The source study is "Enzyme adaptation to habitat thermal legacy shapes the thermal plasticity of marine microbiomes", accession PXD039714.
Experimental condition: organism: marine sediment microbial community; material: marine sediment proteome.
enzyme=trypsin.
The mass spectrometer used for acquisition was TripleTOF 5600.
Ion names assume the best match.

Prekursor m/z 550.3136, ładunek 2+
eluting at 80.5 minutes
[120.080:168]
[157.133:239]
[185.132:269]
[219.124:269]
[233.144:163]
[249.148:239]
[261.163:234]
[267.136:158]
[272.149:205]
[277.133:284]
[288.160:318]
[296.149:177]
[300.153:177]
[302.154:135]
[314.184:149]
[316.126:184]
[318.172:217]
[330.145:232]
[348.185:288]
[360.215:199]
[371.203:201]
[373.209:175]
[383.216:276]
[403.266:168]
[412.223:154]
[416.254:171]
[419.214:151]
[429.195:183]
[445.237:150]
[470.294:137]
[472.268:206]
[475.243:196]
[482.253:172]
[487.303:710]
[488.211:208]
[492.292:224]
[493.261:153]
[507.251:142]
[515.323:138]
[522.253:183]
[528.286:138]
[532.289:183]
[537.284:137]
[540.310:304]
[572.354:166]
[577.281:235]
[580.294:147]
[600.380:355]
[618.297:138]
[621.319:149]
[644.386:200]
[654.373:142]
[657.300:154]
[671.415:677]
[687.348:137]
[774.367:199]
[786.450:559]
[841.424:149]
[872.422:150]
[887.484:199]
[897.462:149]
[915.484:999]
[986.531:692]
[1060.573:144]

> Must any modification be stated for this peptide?
No, none.

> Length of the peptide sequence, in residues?
It has 10 residues.

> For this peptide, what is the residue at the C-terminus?
That is arginine (R).

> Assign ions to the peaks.
416.25 is y3 +QIR, 487.30 is y4 +A, 600.38 is y5 +I, 671.42 is y6 +A, 786.45 is y7 +D, 915.48 is y8 +E, 986.53 is y9 +A, 185.13 is b2 +IA, 429.20 is b4 +ED, 897.46 is y8-H2O, 157.13 is a2, 300.15 is internal DAI

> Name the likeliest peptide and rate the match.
{"IAEDAIAQIR": "high, 90%"}

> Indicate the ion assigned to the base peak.
m/z 915.484 is labelled y8, which refers to the last 8 residues (EDAIAQIR), charge 1+.

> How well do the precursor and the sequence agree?
m/z calculated: 550.3089. Resulting error: +8.5 ppm.